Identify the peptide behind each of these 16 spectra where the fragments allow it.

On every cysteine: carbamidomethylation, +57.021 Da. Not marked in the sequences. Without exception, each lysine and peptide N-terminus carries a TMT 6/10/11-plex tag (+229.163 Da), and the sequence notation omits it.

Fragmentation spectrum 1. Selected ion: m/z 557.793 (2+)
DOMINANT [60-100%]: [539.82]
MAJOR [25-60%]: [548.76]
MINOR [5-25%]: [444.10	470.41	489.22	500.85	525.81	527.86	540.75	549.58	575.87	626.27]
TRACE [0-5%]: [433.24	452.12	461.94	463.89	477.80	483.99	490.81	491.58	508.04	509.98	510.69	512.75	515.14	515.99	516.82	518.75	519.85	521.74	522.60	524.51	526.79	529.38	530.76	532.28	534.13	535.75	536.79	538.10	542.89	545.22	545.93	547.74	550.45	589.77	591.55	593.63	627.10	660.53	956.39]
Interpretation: unidentified

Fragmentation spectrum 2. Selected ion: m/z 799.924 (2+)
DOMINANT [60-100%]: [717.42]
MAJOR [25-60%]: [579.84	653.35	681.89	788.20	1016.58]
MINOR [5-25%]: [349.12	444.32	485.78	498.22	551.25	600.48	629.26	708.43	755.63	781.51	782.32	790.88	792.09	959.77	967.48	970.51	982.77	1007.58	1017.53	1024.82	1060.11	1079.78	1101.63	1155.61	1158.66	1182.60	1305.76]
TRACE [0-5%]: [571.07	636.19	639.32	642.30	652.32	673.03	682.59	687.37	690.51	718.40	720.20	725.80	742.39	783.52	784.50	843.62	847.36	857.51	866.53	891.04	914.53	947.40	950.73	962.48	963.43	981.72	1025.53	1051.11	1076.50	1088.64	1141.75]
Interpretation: TLPTNTLMGFGAF [very likely, 90%]
Formula: C71[13C]4H116N15[15N]O20S; Monoisotopic mass: 1597.8377 Da; Cleavages seen: 7 of 12; Protein match: Long-chain-fatty-acid--CoA ligase 1 (Acsl1, P18163); Residues: 24-36; Peptide ends: one end was not made by the enzyme
Labelled peaks: 444.32 b2 | 498.22 y5 | 629.26 y6 | 642.30 b4 | 742.39 y7 | 790.88 parent-H2O++ | 857.51 b6 | 970.51 b7 | 1101.63 b8 | 1155.61 y11 | 1158.66 b9 | 1305.76 b10

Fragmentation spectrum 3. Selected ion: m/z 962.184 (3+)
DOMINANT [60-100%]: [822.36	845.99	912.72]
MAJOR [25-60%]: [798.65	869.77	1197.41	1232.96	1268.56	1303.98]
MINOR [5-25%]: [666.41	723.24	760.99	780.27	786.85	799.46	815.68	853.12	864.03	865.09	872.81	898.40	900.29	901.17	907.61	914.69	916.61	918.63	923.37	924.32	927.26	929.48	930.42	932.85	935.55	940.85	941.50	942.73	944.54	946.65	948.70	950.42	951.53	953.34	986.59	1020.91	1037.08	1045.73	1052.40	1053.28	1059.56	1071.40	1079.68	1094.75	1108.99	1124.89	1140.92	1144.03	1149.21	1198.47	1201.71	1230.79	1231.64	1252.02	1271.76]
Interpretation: SKDDQVTVIGAGVTLHEALAAAEM [near certain, 98%]
Formula: C119[13C]8H212N30[15N]2O41S; Monoisotopic mass: 2883.5418 Da; Cleavages seen: 9 of 23; Protein match: Transketolase (Tkt, P50137); Residues: 498-521; Peptide ends: one end was not made by the enzyme
Labelled peaks: 723.24 b9++ | 760.99 b18+++ | 798.65 b19+++ | 815.68 b12++ | 822.36 b20+++ | 845.99 b21+++ | 865.09 b13++ | 869.77 b22+++ | 912.72 b23+++ | 1140.92 b18++ | 1197.41 b19++ | 1232.96 b20++ | 1268.56 b21++ | 1303.98 b22++

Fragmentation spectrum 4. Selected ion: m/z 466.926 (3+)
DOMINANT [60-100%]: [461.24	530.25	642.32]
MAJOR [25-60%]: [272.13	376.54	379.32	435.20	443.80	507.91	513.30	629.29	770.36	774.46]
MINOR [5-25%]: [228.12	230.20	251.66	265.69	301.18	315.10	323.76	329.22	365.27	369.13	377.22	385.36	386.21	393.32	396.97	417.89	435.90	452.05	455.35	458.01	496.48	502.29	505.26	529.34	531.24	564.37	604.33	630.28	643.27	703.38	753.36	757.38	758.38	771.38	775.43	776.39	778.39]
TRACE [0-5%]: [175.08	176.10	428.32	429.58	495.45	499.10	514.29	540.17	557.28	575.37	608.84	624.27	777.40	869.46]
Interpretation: YHVQEQLPR [near certain, 99%]
Formula: C60[13C]4H100N17[15N]O17; Monoisotopic mass: 1397.7618 Da; Cleavages seen: 8 of 8; Protein match: 2-hydroxyacyl-CoA lyase 1 (Hacl1, Q8CHM7); Residues: 385-393; Peptide ends: one end was not made by the enzyme
Labelled peaks: 175.08 y1 | 265.69 b2++ | 272.13 y2 | 315.10 b3++ | 365.27 a1 | 379.32 b4++ | 385.36 y3 | 386.21 y3 iso1 | 393.32 b1 | 443.80 b5++ | 461.24 parent-H2O+++ | 502.29 a2 | 507.91 b6++ | 513.30 y4 | 514.29 y4 iso1 | 530.25 b2 | 531.24 b2 iso1 | 564.37 b7++ | 624.27 y5-H2O | 629.29 b3 | 630.28 b3 iso1 | 642.32 y5 | 643.27 y5 iso1 | 753.36 y6-NH3 | 757.38 b4 | 770.36 y6 | 771.38 y6 iso1 | 869.46 y7

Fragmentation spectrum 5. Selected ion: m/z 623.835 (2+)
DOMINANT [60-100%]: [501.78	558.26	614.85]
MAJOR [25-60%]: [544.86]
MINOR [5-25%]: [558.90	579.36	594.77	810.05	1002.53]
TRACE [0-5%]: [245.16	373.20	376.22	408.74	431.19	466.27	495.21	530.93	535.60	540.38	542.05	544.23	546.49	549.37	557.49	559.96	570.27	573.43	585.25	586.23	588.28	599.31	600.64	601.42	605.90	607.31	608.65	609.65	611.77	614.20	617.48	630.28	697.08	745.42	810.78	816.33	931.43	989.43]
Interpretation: NAQAMADALL [very likely, 85%] or something unlisted [long shot, 15%]
Formula: C50[13C]4H92N13[15N]O17S; Monoisotopic mass: 1245.6590 Da; Cleavages seen: 3 of 9; Protein match: Serine hydroxymethyltransferase (Shmt2, A6HQW0); Residues: 357-366; Peptide ends: one end was not made by the enzyme
Labelled peaks: 245.16 y2 | 614.85 parent-H2O++ | 745.42 b5 | 816.33 b6 | 1002.53 b8

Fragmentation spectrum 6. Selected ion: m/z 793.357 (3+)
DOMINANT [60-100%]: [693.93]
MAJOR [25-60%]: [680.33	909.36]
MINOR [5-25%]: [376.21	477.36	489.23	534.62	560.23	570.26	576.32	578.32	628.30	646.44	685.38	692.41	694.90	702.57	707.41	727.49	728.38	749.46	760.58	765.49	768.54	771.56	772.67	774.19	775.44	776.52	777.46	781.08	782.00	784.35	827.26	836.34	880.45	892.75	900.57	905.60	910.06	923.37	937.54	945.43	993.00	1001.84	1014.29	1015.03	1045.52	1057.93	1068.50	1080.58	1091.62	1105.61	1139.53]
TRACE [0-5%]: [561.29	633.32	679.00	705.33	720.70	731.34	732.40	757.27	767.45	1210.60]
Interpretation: N(deam)GSYDIGMACGVESMSLSNR [very likely, 95%]
Formula: C93[13C]4H157N26[15N]O36S3; Monoisotopic mass: 2377.0551 Da; Cleavages seen: 10 of 19; Protein match: 3-ketoacyl-CoA thiolase A, peroxisomal (Acaa1a, P21775); Residues: 149-168
Labelled peaks: 376.21 y3 | 489.23 y4 or b3 | 570.26 b9++ | 576.32 y5 | 707.41 y6 | 728.38 b12++ | 767.45 b5 | 836.34 b14++ | 880.45 b6 | 909.36 a7 | 923.37 y8 | 937.54 b7 | 945.43 y17++ or b16++ | 993.00 b17-H2O++ | 1045.52 b18++ | 1068.50 b8 | 1139.53 b9

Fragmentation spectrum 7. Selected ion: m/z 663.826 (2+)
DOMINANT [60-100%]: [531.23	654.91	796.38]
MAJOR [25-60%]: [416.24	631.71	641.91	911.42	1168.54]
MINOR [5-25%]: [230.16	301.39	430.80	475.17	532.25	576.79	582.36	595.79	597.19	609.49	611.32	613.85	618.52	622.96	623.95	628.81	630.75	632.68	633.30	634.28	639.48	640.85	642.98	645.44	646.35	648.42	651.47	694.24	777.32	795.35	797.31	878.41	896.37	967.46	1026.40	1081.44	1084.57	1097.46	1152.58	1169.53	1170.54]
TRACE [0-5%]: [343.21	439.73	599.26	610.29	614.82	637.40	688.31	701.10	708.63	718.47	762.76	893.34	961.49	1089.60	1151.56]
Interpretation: ADDYTTANAR [near certain, 99%]
Formula: C52[13C]4H88N15[15N]O21; Monoisotopic mass: 1325.6414 Da; Cleavages seen: 9 of 9; Peptide ends: one end was not made by the enzyme
Labelled peaks: 301.39 b1 | 343.21 y3-NH3 | 416.24 b2 | 531.23 b3 | 633.30 y6 | 654.91 parent-H2O++ | 694.24 b4 | 777.32 b5-H2O | 795.35 b5 | 796.38 y7 | 797.31 y7 iso1 | 878.41 b6-H2O | 893.34 y8-H2O | 896.37 b6 | 911.42 y8 | 967.46 b7 | 1026.40 y9 | 1081.44 b8 | 1152.58 b9

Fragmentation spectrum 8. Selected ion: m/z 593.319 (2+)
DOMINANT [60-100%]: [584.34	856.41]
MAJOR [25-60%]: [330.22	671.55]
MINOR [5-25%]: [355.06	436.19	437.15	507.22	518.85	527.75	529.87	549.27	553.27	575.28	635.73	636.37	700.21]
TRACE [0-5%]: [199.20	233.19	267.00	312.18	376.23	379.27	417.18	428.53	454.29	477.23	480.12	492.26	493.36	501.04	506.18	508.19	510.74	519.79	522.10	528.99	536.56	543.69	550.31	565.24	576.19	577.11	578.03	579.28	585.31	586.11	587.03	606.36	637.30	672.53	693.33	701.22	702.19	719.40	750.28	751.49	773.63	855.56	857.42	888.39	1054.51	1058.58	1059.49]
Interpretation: YGVSGYPTL [near certain, 99%]
Formula: C53[13C]4H85N10[15N]O16; Monoisotopic mass: 1184.6280 Da; Cleavages seen: 6 of 8; Protein match: Protein disulfide-isomerase A3 (Pdia3, P11598); Residues: 95-103; Peptide ends: one end was not made by the enzyme
Labelled peaks: 233.19 y2 | 312.18 y3-H2O | 330.22 y3 | 549.27 b3 | 584.34 parent-H2O++ | 636.37 b4 | 693.33 b5 | 856.41 b6 | 857.42 b6 iso1 | 1054.51 b8

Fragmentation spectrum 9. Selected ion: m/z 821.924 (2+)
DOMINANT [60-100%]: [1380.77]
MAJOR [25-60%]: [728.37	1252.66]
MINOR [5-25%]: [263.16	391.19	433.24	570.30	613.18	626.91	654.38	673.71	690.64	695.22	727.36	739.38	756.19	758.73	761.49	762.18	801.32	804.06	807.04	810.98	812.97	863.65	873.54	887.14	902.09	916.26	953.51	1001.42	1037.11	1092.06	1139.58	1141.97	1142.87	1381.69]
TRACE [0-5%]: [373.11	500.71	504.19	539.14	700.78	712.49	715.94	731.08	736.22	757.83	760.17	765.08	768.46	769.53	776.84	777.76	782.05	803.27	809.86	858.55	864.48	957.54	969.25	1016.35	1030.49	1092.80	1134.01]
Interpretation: SGPAANPEWIQPF [near certain, 99%]
Formula: C74[13C]4H112N17[15N]O21; Monoisotopic mass: 1641.8354 Da; Cleavages seen: 6 of 12; Protein match: Fucose kinase (Fcsk, A0ABK0LNN2); Residues: 675-687; Peptide ends: one end was not made by the enzyme
Labelled peaks: 263.16 y2 | 373.11 y3-H2O | 391.19 y3 | 504.19 y4 | 727.36 b6 | 801.32 y6-H2O | 812.97 parent-H2O++ | 953.51 b8 | 1030.49 y8 | 1139.58 b9 | 1252.66 b10 | 1380.77 b11 | 1381.69 b11 iso1

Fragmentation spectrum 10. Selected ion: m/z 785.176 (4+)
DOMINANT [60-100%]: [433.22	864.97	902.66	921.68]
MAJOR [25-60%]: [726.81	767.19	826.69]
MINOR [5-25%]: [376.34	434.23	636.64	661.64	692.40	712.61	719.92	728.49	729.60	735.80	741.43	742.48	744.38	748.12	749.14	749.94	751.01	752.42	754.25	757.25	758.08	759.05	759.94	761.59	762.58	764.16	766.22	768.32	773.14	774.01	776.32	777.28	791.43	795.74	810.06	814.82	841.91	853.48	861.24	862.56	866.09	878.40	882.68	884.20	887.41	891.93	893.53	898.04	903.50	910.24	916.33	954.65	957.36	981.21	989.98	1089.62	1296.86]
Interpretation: GFPVGAATLADEVGIDVAQHVAEDLGK [likely, 70%] or something unlisted [long shot, 30%]
Labelled peaks: 376.34 y1 | 433.22 y2 | 661.64 y4 | 729.60 b13++ | 814.82 b15++ | 921.68 b17++ | 957.36 b18++ | 1089.62 b20++ | 1296.86 y10 or b24++

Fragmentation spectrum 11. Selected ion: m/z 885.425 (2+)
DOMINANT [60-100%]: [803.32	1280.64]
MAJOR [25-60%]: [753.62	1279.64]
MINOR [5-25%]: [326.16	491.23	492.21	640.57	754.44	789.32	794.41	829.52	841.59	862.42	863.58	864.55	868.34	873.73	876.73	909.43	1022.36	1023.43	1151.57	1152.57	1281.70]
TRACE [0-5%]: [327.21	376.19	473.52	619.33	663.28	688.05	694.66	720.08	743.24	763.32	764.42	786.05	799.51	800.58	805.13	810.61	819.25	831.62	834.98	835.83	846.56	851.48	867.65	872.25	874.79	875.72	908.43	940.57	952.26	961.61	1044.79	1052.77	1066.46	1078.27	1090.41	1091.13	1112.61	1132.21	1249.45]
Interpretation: CILM(ox)VCEQPEVF [likely, 75%] or something unlisted [long shot, 25%]
Labelled peaks: 376.19 y3-H2O | 491.23 y4 | 492.21 y4 iso1 | 619.33 y5 | 763.32 b4 | 862.42 b5 | 908.43 y7 | 1022.36 b6 | 1023.43 b6 iso1 | 1151.57 b7 | 1249.45 y10-H2O | 1279.64 b8

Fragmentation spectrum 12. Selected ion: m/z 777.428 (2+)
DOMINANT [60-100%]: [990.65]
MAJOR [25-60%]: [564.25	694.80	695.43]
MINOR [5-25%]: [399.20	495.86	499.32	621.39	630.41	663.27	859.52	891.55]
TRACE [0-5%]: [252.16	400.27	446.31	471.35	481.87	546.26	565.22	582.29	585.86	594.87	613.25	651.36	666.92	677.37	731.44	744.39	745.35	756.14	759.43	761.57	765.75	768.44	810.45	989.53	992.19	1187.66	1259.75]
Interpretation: HGGTIPVVPTAEF [near certain, 99%]
Formula: C69[13C]4H113N16[15N]O20; Monoisotopic mass: 1552.8452 Da; Cleavages seen: 6 of 12; Protein match: Glutamate dehydrogenase 1, mitochondrial (Glud1, P10860); Residues: 481-493; Peptide ends: one end was not made by the enzyme
Labelled peaks: 446.31 b7++ | 495.86 b8++ | 546.26 y5-H2O | 564.25 y5 | 565.22 y5 iso1 | 594.87 b10++ | 621.39 b11-H2O++ | 630.41 b11++ | 663.27 y6 | 677.37 b5-H2O | 694.80 b12++ | 695.43 b5 | 744.39 y7-H2O | 768.44 parent-H2O++ | 859.52 y8 | 891.55 b7 | 990.65 b8 | 1259.75 b11

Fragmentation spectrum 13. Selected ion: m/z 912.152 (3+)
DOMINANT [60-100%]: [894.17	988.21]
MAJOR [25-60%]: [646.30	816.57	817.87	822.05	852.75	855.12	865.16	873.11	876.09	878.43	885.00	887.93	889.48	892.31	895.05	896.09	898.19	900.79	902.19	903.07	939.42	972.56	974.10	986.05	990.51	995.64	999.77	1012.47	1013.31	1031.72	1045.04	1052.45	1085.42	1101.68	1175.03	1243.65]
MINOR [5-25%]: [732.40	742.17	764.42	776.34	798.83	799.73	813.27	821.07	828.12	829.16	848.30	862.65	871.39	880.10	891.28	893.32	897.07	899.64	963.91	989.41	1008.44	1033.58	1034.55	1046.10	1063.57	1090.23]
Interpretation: ELLFSVDNSISQSIGGVILFHET [very likely, 90%]
Formula: C121[13C]4H197N28[15N]O39; Monoisotopic mass: 2733.4428 Da; Cleavages seen: 9 of 22; Protein match: Fructose-bisphosphate aldolase B (Aldob, P00884); Residues: 61-83; Peptide ends: one end was not made by the enzyme
Labelled peaks: 646.30 y5 | 732.40 b4 | 939.42 b16++ | 972.56 y9 | 1033.58 b7 | 1045.04 b18++ | 1085.42 y10 | 1101.68 b19++ | 1175.03 b20++ | 1243.65 b21++

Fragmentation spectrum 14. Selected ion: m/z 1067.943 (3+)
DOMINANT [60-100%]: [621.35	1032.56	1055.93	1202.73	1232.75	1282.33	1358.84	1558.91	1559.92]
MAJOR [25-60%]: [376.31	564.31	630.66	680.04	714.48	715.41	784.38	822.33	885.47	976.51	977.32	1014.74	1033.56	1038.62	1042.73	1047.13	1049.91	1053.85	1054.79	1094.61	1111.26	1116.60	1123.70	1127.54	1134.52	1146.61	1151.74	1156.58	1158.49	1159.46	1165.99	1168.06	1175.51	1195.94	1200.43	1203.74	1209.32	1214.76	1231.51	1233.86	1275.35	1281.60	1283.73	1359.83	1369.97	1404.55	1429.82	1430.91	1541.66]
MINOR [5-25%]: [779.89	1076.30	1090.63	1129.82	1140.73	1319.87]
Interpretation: VLVQVSYAIGVAEPLSISIFTYGTSK with an M+1 precursor [very likely, 90%]
Formula: C144[13C]8H244N30[15N]2O42; Monoisotopic mass: 3199.8150 Da; Cleavages seen: 12 of 25; Protein match: S-adenosylmethionine synthase isoform type-1 (Mat1a, P13444); Residues: 315-340
Labelled peaks: 376.31 y1 | 564.31 y3 | 621.35 y4 | 779.89 b13++ | 784.38 y5 | 822.33 y13++ | 885.47 y6 | 1032.56 y7 | 1033.56 y7 iso1 | 1076.30 b19-H2O++ | 1158.49 b20++ | 1200.43 b21-H2O++ | 1202.73 b9 | 1203.74 b9 iso1 | 1209.32 b21++ | 1214.76 y9-H2O | 1232.75 y9 | 1233.86 y9 iso1 | 1358.84 b11 | 1359.83 b11 iso1 | 1369.97 b24++ | 1429.82 b12 | 1430.91 b12 iso1 | 1558.91 b13 | 1559.92 b13 iso1

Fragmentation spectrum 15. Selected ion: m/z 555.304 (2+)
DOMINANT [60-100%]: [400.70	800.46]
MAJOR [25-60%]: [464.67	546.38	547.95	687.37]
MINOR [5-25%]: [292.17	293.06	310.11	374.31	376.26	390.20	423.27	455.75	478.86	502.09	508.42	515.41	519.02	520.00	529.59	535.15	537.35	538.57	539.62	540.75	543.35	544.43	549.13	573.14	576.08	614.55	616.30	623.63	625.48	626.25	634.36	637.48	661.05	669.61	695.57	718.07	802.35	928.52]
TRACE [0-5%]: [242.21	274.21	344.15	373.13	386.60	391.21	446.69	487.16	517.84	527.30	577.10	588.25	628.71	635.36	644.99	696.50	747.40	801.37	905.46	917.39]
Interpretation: SIGEAIQY [near certain, 98%]
Formula: C47[13C]4H81N10[15N]O16; Monoisotopic mass: 1108.5967 Da; Cleavages seen: 4 of 7; Protein match: non-specific serine/threonine protein kinase (Mapkapk2, Q80ZF4); Residues: 155-162; Peptide ends: one end was not made by the enzyme
Labelled peaks: 292.17 y2-H2O | 310.11 y2 | 423.27 y3 | 546.38 parent-H2O++ | 616.30 b4 | 687.37 b5 | 800.46 b6 | 801.37 b6 iso1 | 928.52 b7

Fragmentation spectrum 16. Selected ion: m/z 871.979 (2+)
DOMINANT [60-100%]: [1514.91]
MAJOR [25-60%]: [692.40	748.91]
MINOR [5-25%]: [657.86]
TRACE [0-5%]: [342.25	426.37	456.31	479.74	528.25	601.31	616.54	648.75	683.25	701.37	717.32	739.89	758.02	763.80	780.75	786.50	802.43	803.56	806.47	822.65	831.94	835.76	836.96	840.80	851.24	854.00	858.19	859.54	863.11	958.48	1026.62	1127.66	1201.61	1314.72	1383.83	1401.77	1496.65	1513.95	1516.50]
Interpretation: ILCGEGVDQLSLPL [near certain, 99%]
Formula: C74[13C]4H132N17[15N]O24S; Monoisotopic mass: 1741.9487 Da; Cleavages seen: 7 of 13; Protein match: 2-aminomuconic semialdehyde dehydrogenase (Aldh8a1, D3ZXY4); Residues: 352-365; Peptide ends: one end was not made by the enzyme
Labelled peaks: 342.25 y3 | 456.31 b2 | 657.86 b10++ | 802.43 b5 | 803.56 b5 iso1 | 958.48 b7 | 1201.61 b9 | 1314.72 b10 | 1401.77 b11 | 1514.91 b12

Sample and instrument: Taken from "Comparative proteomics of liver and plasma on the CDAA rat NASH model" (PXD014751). The sample comes from Rattus norvegicus. Experimental condition: strain: Han Wistar (RjHan:WI); time: 12 weeks on diet; diet: CDAA and CSAA animals mixed in one TMT plex. Cleavage enzyme: trypsin. Recorded with CID fragmentation (instrument: Orbitrap Fusion Lumos). Low-resolution MS/MS; allow 0.5 m/z on fragment masses.